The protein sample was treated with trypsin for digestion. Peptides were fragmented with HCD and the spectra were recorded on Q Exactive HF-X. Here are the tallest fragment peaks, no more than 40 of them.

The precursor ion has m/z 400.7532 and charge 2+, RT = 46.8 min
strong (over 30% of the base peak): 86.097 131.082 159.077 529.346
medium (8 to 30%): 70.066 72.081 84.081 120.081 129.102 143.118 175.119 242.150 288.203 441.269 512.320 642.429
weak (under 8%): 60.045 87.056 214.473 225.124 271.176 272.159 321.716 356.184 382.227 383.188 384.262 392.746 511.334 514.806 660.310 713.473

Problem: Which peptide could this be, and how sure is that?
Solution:
1) SALQLLR 98%

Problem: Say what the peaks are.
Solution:
60.045	a1
86.097	imm(L/I)
131.082	a2
159.077	b2
175.119	y1
242.150	internal-LQ
271.176	y2-NH3
272.159	b3
288.203	y2
321.716	y5 2+
383.188	b4-NH3
384.262	y3-NH3
511.334	y4-H2O
512.320	y4-NH3
529.346	y4
642.429	y5
713.473	y6

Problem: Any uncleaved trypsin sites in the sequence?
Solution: The peptide contains none.